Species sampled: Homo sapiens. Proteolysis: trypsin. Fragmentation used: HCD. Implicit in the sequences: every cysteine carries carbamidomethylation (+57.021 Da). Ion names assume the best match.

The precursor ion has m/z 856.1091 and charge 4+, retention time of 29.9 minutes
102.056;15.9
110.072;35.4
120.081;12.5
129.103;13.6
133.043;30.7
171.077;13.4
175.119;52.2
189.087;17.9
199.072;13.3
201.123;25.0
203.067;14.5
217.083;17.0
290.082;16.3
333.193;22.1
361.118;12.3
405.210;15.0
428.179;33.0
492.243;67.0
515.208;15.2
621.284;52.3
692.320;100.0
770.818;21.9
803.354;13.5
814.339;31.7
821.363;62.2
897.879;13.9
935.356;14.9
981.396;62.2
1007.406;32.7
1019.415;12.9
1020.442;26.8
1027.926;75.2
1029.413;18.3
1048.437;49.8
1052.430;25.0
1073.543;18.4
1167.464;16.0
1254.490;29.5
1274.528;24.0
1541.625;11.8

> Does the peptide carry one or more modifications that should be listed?
No.

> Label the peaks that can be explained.
* 102.056 = imm(E)
* 110.072 = imm(H)
* 133.043 = imm(C(cam))
* 175.119 = y1
* 189.087 = a2
* 199.072 = b2-H2O
* 201.123 = int IS
* 203.067 = int SD
* 217.083 = b2
* 290.082 = int CE
* 361.118 = int ACE
* 405.210 = y3
* 428.179 = int PSQD
* 492.243 = y4
* 621.284 = y5
* 692.320 = y6
* 770.818 = b13²⁺
* 803.354 = y7-H2O
* 814.339 = b14²⁺
* 821.363 = y7
* 897.879 = y16²⁺
* 935.356 = b8
* 981.396 = y8
* 1019.415 = b18-NH3²⁺
* 1020.442 = a9
* 1027.926 = b18²⁺
* 1048.437 = b9
* 1052.430 = y9
* 1167.464 = y10
* 1254.490 = y11
* 1274.528 = b11

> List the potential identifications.
1) SEDADRCTLPEHESPSQDISDACEAESTER	0.99